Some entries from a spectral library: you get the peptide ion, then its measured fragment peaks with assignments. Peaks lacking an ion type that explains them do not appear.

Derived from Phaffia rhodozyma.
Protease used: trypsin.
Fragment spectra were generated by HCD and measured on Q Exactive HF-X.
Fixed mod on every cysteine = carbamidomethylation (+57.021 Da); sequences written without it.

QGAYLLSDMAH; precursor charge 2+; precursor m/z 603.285
(110.071, 486) (immonium H)
(136.076, 903) (immonium Y)
(156.077, 999) (y1)
(173.128, 179) (internal-LS-CO)
(186.088, 181) (b2)
(201.123, 96) (internal-LS)
(227.114, 341) (y2)
(239.114, 122) (b3-H2O)
(240.098, 144) (b3-NH3)
(257.124, 326) (b3)
(358.155, 188) (y3)
(402.175, 138) (b4-H2O)
(403.160, 432) (b4-NH3)
(473.180, 135) (y4)
(560.213, 458) (y5)
(594.279, 307) (parent-H2O^2+)
(673.297, 482) (y6)
(786.381, 301) (y7)
(830.406, 153) (b8-H2O)
(961.442, 95) (b9-H2O)
(1032.478, 135) (b10-H2O)
Assignment confidence: high

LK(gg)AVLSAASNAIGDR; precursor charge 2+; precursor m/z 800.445
(175.119, 361) (y1)
(356.228, 258) (b2)
(413.249, 158) (internal-K(gg)AV)
(427.266, 377) (b3)
(526.334, 317) (b4)
(732.361, 187) (y7)
(803.400, 289) (y8)
(874.439, 266) (y9)
(961.473, 999) (y10)
(1074.554, 728) (y11)
(1173.623, 460) (y12)
(1244.658, 933) (y13)
Assignment confidence: high